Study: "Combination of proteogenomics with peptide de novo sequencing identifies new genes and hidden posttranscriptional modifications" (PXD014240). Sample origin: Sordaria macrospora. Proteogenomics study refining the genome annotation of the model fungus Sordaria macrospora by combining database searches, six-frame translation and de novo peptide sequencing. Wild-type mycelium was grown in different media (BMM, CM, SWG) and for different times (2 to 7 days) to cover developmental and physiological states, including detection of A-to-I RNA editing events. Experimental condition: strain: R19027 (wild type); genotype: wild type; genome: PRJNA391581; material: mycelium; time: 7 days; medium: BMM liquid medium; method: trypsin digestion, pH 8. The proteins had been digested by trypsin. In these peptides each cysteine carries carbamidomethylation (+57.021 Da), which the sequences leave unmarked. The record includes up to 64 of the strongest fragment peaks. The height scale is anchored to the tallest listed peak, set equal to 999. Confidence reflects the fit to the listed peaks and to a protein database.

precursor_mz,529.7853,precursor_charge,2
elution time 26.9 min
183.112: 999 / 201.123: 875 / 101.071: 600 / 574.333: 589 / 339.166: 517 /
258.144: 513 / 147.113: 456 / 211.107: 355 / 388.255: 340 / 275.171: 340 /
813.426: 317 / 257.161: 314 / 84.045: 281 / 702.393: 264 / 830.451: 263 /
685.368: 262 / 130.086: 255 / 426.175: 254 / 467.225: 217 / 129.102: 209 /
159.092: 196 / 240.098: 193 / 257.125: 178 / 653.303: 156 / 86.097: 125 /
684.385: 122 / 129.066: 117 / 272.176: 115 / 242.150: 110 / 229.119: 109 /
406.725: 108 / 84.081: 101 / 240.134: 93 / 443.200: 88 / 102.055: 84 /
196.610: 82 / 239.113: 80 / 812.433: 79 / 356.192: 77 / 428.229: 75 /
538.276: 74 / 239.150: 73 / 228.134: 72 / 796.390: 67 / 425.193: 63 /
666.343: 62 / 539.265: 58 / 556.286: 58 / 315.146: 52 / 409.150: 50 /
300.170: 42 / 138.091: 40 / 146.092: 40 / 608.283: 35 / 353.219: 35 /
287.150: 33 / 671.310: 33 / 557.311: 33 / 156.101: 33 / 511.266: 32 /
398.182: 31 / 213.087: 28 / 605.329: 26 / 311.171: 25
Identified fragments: 84.045 E-H2O immonium; 84.081 K-NH3 immonium; 86.097 L/I immonium; 101.071 Q immonium; 102.055 a1; 129.102 y1-H2O; 130.086 y1-NH3; 147.113 y1; 159.092 W immonium; 201.123 a2; 211.107 b2-H2O; 228.134 int VQ; 229.119 b2; 242.150 int IQ; 257.125 int QQ; 257.161 y2-H2O; 258.144 y2-NH3; 272.176 int WI-CO; 275.171 y2; 287.150 int QW-CO; 300.170 int WI; 315.146 int QW; 339.166 b3-H2O; 356.192 int VQQ; 388.255 y3; 428.229 int QWI; 443.200 int QQW; 467.225 b4-H2O; 556.286 int QQWI; 557.311 y4-NH3; 574.333 y4; 653.303 b5-H2O; 671.310 b5; 685.368 y5-NH3; 702.393 y5; 813.426 y6-NH3; 830.451 y6
Match: EVQQWIQK
Conf.: 99%
Other candidates: nothing close
Calculated mass: 1057.5556 Da
Precursor mass error: +0.4 ppm
Backbone bonds with an ion: 6 of 7
Organism: Sordaria macrospora
Neutral mass: 1057.556 Da
Order not fixed by the main ion series: E1-V2